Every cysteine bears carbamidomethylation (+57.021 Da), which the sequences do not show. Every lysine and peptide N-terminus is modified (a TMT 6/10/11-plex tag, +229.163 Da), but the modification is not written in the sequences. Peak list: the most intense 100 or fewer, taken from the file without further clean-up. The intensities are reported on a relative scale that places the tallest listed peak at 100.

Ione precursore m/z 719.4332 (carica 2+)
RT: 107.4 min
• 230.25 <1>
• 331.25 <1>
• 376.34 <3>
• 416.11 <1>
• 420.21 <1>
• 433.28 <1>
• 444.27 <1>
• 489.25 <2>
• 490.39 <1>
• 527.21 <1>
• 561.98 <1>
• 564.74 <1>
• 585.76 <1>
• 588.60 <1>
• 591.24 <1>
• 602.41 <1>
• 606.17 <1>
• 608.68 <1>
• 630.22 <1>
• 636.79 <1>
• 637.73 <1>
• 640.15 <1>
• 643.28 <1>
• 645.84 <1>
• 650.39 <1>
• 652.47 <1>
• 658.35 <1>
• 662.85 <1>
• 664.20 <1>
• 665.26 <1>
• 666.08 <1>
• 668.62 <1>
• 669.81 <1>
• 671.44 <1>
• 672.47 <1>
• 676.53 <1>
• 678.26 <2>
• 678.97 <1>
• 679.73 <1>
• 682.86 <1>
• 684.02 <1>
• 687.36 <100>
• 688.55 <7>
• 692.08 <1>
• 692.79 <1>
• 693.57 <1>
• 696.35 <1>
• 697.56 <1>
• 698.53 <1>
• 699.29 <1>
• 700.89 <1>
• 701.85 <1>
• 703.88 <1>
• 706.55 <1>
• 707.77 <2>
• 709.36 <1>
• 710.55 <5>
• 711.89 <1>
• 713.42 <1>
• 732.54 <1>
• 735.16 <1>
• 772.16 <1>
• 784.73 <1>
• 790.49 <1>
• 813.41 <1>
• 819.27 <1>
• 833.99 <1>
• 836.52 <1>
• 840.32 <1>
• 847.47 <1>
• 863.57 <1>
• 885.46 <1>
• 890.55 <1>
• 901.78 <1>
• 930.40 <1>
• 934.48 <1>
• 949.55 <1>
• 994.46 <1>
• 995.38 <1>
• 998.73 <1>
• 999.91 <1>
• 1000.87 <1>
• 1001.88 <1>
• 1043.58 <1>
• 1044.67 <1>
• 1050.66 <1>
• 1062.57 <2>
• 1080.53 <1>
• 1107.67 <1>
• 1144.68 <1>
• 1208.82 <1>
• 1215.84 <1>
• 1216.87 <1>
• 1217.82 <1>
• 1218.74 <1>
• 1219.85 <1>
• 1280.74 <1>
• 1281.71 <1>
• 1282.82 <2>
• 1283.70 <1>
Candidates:
  TLM[+15.9949]MNLLK, probability 80%
  TLMM[+15.9949]NLLK, probability 5%
The peaks do not settle the modification site.
Protein match: Acetyl-CoA synthetase (PAPYR_1269, A0ABQ8UX06)
Observed mass: 1436.852 Da
Identified fragments under the best match: 376.34 = y1 | 710.55 = parent-H2O++

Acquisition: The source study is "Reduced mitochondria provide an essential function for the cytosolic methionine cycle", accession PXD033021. Origin (species): Paratrimastix pyriformis. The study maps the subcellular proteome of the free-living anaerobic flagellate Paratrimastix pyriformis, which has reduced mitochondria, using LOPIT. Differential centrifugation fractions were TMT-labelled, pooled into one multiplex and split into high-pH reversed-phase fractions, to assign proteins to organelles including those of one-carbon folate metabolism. Sample details: material: cells; tmt channels: differential centrifugation subcellular fractions (LOPIT). The proteins had been digested by trypsin. Fragmentation by CID; spectra measured on Orbitrap Fusion. Low-resolution MS/MS; allow 0.5 m/z on fragment masses.